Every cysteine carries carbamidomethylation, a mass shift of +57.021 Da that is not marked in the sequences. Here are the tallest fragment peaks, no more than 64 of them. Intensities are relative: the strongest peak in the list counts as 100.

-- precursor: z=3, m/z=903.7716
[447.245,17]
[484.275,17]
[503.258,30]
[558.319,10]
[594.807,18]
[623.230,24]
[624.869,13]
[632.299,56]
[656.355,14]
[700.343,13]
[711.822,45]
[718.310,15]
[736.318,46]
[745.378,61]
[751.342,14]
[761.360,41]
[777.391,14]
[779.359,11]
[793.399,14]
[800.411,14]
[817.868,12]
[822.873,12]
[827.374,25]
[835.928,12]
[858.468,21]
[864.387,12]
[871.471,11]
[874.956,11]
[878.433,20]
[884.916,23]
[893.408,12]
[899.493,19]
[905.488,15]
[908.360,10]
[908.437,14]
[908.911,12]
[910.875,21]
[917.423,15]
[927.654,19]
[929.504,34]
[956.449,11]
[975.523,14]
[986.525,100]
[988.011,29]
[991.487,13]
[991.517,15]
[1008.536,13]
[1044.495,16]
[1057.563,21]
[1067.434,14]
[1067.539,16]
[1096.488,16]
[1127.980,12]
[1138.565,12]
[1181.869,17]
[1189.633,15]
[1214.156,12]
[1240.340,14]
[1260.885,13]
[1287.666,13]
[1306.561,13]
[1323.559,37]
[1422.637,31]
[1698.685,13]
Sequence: SQDYEIGDGTTGVVVMAGALLEQAER (0.99)
Chemical formula: C114H185N31O43S; Calculated monoisotopic mass: 2708.2963 Da; Mass error: -1.2 ppm; Intensity explained: 41%; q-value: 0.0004; Observed mass: 2708.293 Da
What each peak is: 484.28 LLEQ internal; 503.26 y4; 594.81 y11++; 623.23 b5; 632.30 y5; 718.31 b6-H2O; 736.32 b6; 745.38 y6; 858.47 y7; 908.36 b8; 929.50 y8; 986.53 y9; 1057.56 y10; 1287.67 y12; 1323.56 b13; 1422.64 b14

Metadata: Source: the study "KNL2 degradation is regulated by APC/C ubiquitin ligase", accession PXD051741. Sample from Arabidopsis thaliana. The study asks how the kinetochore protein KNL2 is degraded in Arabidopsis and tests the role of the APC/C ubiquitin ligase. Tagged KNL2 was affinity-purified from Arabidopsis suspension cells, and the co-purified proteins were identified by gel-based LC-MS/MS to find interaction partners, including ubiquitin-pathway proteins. Experimental condition: extract: IgG bead affinity purification, in-gel tryptic digest. Protease used: trypsin. Tandem mass spectra were obtained on maXis.